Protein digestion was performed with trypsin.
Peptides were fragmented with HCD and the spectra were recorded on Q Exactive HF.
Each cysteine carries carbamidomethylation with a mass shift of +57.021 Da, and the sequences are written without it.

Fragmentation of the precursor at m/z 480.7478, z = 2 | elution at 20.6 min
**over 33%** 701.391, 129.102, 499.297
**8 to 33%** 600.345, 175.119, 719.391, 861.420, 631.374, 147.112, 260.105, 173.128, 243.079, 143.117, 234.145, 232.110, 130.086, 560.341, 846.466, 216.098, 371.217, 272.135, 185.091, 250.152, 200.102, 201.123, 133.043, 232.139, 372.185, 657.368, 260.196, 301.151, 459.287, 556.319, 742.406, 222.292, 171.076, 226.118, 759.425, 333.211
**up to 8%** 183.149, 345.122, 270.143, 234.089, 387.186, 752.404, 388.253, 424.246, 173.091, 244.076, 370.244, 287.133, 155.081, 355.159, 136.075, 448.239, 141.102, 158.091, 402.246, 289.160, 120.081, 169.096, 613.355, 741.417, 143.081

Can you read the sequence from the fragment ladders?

Neutral mass 959.481 Da (precursor m/z 480.7478, 2+).

y series (read from the C-terminus; start 19.018, water plus a proton):
y1 175.119: +156.101 = R
y2 289.160: +114.041 = N
y3 402.246: +113.086 = L/I
y4 499.297: +97.051 = P
y5 600.345: +101.048 = T
y6 701.391: +101.046 = T
y7 861.420: +160.029 = C(+57.02)
The whole peptide (MH+) lies 99.07 above the last y ion, matching V

The matching sequence is VCTTPINR, which has a calculated mass of 959.486 Da. Note that the steps do not separate L from I.

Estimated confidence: confident, 99%
What each peak is:
* 133.043 = imm. C(cam)
* 158.091 = y1-NH3
* 175.119 = y1
* 232.110 = a2
* 250.152 = y4++
* 260.105 = b2
* 272.135 = y2-NH3
* 289.160 = y2
* 402.246 = y3
* 499.297 = y4
* 600.345 = y5
* 701.391 = y6
* 861.420 = y7
Further peaks fit a co-eluting peptide: ISQATAQIK (2+), giving y1 147.112, b2 201.123, y2 260.196, y3 388.253, y4 459.287, y5 560.341, y6 631.374, y8 846.466